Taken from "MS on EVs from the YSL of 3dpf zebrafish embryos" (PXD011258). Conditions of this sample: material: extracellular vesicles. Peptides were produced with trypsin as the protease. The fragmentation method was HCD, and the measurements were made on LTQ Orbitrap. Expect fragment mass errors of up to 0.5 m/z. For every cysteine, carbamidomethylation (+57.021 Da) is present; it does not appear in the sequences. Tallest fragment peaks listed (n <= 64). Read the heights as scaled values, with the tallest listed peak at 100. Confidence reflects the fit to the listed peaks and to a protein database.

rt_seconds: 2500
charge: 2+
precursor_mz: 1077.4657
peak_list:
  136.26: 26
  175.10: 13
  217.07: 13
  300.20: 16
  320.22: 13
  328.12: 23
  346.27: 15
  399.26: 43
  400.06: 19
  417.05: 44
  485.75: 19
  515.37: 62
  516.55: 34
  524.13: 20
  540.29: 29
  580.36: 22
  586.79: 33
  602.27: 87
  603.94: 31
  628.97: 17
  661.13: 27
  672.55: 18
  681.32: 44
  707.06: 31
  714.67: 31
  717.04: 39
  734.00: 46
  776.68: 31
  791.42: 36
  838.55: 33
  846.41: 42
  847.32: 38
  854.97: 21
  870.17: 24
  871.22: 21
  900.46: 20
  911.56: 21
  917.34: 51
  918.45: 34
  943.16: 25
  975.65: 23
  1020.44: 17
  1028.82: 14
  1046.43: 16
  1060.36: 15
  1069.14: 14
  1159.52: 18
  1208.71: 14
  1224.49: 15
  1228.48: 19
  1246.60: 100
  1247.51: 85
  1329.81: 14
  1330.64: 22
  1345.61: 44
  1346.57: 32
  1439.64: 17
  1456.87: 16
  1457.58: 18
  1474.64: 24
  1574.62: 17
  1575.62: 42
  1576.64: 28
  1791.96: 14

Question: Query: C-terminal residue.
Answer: Arginine [R].

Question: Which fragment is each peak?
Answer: 175.10 (y1 +R), 515.37 (y4 +PEN), 602.27 (y5 +S), 717.04 (y6 +D), 846.41 (y7 +E), 917.34 (y8 +A), 1159.52 (y10 +NQ), 1246.60 (y11 +S), 1345.61 (y12 +V), 1574.62 (y14 +TQ), 1020.44 (y18(2+)), 346.27 (b3 +DET), 417.05 (b4 +A), 681.32 (b6 +YT), 900.46 (y8-NH3), 1228.48 (y11-H2O), 328.12 (b3-H2O), 399.26 (b4-H2O), 791.42 (b7-H2O), 217.07 (a2), 580.36 (b5 or y10(2+)), 136.26 (imm(Y)), 918.45 (y8 M+1), 1247.51 (y11 M+1), 1346.57 (y12 M+1)

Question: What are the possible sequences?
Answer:
#1 DETAYTQVSNQAEDSPENR: 99%